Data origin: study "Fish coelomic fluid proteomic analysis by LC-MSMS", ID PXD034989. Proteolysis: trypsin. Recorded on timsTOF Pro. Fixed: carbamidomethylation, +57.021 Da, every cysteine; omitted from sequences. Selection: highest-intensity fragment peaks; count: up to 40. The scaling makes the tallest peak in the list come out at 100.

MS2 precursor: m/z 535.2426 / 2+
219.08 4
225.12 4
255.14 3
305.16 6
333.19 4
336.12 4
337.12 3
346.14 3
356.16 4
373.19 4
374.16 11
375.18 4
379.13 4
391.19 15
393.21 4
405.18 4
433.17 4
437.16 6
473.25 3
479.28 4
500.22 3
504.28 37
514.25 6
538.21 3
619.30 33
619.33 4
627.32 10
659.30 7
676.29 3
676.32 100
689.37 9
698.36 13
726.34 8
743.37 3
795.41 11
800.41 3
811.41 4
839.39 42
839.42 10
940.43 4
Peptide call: ETYGDISER
Certainty: confident
Molecular formula: C44H68N12O19
Monoisotopic mass: 1068.4724 Da
Error: -1.6 ppm
Intensity explained: 63%
Backbone bonds with an ion: 6 of 8
Observed mass: 1068.471 Da
Order taken from the database: S7-R9
Annotated peaks:
219.08 4 none
225.12 4 none
255.14 3 none
305.16 6 none
333.19 4 none
336.12 4 none
337.12 3 none
346.14 3 none
356.16 4 none
373.19 4 none
374.16 11 y3-NH3+
375.18 4 none
379.13 4 none
391.19 15 y3+
393.21 4 none
405.18 4 none
433.17 4 b4-H2O+
437.16 6 internal TYGD
473.25 3 none
479.28 4 none
500.22 3 none
504.28 37 y4+
514.25 6 none
538.21 3 none
619.30 33 y5+
619.33 4 none
627.32 10 none
659.30 7 y6-NH3+
676.29 3 none
676.32 100 y6+
689.37 9 none
698.36 13 none
726.34 8 none
743.37 3 none
795.41 11 none
800.41 3 none
811.41 4 none
839.39 42 y7+
839.42 10 none
940.43 4 y8+